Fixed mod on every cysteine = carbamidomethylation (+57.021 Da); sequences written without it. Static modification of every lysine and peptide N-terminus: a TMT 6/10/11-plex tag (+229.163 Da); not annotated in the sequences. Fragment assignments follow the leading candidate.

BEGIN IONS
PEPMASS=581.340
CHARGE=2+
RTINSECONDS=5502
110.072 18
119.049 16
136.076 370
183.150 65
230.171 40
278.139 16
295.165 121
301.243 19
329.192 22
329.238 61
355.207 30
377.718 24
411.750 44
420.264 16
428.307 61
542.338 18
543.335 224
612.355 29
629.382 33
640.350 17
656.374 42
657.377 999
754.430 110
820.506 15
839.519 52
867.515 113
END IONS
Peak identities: 295.165 -> y2 +YL, 329.238 -> b1 +V, 428.307 -> b2 +V, 543.335 -> b3 +D, 657.377 -> b4 +N, 754.430 -> b5 +P, 867.515 -> b6 +I, 640.350 -> b4-17, 301.243 -> a1, 629.382 -> a4, 839.519 -> a6, 136.076 -> Imm-Y, 230.171 -> cleaved tag
Best hit: VVDNPIYL
Assignment confidence: confident
Modified residues: only the fixed ones | Formula: C52[13C]4H89N10[15N]O15 | Monoisotopic mass: 1160.6644 Da | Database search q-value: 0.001 | Protein's organism: Mus musculus

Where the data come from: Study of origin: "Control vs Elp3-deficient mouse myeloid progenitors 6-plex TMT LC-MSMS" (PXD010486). The specimen is from Mus musculus. Recorded for this sample: material: bone marrow myeloid progenitor cells (Lineage- Sca1- Kit+); genotypes mixed: control (Elp3 floxed) and Elp3-deficient (Elp3 floxed vav-iCre), 3 each. Cleavage enzyme: trypsin. The instrument used was Q Exactive.